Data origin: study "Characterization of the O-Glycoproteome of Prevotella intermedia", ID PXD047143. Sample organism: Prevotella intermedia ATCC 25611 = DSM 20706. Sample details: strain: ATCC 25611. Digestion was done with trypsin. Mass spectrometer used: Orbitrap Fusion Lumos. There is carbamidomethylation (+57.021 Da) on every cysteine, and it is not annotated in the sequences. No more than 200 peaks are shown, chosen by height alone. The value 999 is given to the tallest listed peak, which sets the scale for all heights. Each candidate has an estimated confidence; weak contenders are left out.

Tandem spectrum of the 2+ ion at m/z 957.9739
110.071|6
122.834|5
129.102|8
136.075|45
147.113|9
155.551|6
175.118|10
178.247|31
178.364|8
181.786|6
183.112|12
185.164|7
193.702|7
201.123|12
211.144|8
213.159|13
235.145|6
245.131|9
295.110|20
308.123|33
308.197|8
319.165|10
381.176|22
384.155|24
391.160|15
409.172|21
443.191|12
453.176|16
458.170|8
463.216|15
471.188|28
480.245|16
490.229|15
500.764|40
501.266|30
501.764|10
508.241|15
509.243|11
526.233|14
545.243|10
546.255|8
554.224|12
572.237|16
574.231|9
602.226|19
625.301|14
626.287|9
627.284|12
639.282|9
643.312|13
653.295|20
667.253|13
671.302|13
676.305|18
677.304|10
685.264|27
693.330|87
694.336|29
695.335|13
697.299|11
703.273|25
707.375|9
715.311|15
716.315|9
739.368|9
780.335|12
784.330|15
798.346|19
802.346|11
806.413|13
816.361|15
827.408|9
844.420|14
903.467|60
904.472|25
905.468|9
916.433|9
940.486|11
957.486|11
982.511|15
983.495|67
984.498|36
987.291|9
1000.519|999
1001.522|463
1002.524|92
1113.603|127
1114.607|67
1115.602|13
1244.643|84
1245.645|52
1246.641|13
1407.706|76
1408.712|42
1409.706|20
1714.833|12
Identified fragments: y1 +R (175.12) | y6 (693.33) | y7 +L (806.41) | y8 +P (903.47) | y9 +P (1000.52) | y9++ (500.76) | y10 +L (1113.60) | y11 +M (1244.64) | y12 +Y (1407.71) | y15 +SGY (1714.83) | b2 +VT (201.12) | b5 +SGY (508.24) | b6 +Y (671.30) | b7 +M (802.35) | y6-NH3 (676.31) | y9-H2O (982.51) | y9-NH3 (983.50) | b2-H2O (183.11) | b5-H2O (490.23) | b6-H2O (653.30) | b7-H2O (784.33) | a5 (480.25) | a6 (643.31) | internal LP (211.14) | internal ML (245.13) | internal YM (295.11) | internal SGY (308.12) | internal LPP (308.20) | internal GYY (384.16) | internal TSGY (409.17) | internal SGYY (471.19) | imm(Y) (136.08) | y9++ isotope (501.27) | y9++ 2nd isotope (501.76) | y6-NH3 isotope (677.30) | y6 isotope (694.34) | y6 2nd isotope (695.34) | y8 isotope (904.47) | y8 2nd isotope (905.47) | y9-NH3 isotope (984.50) | y9 isotope (1001.52) | y9 2nd isotope (1002.52) | y10 isotope (1114.61) | y10 2nd isotope (1115.60) | y11 isotope (1245.65) | y11 2nd isotope (1246.64) | y12 isotope (1408.71) | y12 2nd isotope (1409.71)
Interpretation: VTSGYYMLPPLPSGYNR
Assignment confidence: 99%
Mods: none
Elemental formula: C88H131N21O25S
Calculated mass: 1913.9346 Da
Mass error: -0.7 ppm
Matched intensity: 83%
Bond coverage: 9 of 16
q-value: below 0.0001
Precursor neutral mass: 1913.933 Da
Residues whose order the peaks leave open: V1-T2, S3-Y5, P12-N16